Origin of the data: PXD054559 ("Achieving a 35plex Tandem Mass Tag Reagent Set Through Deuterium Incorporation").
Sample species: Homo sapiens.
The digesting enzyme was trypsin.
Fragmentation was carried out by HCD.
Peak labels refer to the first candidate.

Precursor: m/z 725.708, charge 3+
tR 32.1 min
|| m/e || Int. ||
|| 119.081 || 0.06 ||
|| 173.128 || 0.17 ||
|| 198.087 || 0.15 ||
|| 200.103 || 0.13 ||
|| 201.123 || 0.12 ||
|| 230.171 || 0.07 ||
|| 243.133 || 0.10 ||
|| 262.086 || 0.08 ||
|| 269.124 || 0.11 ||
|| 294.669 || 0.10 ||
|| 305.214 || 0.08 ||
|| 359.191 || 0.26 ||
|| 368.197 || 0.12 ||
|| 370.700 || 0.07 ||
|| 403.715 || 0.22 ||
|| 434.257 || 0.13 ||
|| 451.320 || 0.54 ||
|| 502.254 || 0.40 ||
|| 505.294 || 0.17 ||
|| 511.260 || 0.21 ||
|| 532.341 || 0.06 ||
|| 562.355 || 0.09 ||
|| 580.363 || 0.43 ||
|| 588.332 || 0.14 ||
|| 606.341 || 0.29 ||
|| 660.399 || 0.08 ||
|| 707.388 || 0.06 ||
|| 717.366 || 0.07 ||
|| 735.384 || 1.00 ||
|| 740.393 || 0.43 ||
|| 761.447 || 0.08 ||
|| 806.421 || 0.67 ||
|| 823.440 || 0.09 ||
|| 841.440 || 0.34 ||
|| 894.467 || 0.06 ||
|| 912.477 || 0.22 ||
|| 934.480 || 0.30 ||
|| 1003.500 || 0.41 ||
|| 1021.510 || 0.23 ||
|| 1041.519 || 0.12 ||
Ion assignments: y1 +K(tmtpro) = 451.320, y2 +E = 580.363, y3 +C(cam) = 740.393, y3(2+) = 370.700, y4 +T = 841.440, y5 +A = 912.477, y6 +E = 1041.519, b1 +(tmtpro)-E = 434.257, b2 +A = 505.294, b3 +T = 606.341, b4 +E = 735.384, b5 +A = 806.421, b6 +Q = 934.480, b7 +S = 1021.510, y2-18 = 562.355, y5-18 = 894.467, b3-18 = 588.332, b4-18 = 717.366, b7-18 = 1003.500, a4 = 707.388, int(SL-28) = 173.128, int(AQ) = 200.103, int(SL) = 201.123, int(LE) = 243.133, int(TC(cam)) = 262.086, cleaved tag = 305.214
Candidate sequences:
#1 (tmtpro)-EATEAQSLEATC(cam)EK(tmtpro) | 99%
PTMs: a TMTpro tag on the N-terminus, carbamidomethylation on C12 and a TMTpro tag on K14
Calculated mass: 2174.1022 Da
Matched intensity: 76%
Bond coverage: 13 of 13
Residues the ladder does not order: none